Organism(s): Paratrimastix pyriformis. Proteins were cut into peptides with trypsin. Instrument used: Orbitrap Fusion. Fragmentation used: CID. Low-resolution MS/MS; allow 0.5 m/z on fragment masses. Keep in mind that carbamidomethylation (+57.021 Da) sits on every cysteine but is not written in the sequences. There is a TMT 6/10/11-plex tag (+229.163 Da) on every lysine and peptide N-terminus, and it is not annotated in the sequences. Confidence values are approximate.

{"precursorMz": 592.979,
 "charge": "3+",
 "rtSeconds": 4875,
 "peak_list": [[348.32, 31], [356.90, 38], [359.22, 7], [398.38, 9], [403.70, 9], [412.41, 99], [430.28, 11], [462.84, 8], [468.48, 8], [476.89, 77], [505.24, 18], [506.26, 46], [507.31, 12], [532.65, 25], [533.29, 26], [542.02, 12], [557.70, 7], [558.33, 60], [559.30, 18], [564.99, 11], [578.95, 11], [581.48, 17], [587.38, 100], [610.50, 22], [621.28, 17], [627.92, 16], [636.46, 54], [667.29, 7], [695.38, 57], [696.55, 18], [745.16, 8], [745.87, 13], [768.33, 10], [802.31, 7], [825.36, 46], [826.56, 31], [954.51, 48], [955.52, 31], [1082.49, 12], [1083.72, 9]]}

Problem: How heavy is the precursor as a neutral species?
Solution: It comes to 1775.915 Da, via (m/z − 1.00728) × 3.

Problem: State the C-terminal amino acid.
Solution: Arginine, R.

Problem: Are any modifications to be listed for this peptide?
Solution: No modification to report.

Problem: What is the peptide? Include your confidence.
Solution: TVQHQEGFDFALR 99%

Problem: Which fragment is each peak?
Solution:
348.32 b4^2
359.22 y3
412.41 b5^2
430.28 b2
476.89 b6^2
505.24 b7^2
506.26 y4
507.31 y4 isotope
542.02 y9^2
558.33 b3
559.30 b3 isotope
578.95 b8^2
610.50 y10^2
621.28 y5
636.46 b9^2
667.29 a4
695.38 b4
696.55 b4 isotope
745.16 b11^2
768.33 y6
802.31 b12^2
825.36 y7
826.56 y7 isotope
954.51 y8
955.52 y8 isotope
1082.49 y9

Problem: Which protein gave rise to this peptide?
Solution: C3H1-type domain-containing protein (PAPYR_428, A0ABQ8UVP3), residues 153 to 165.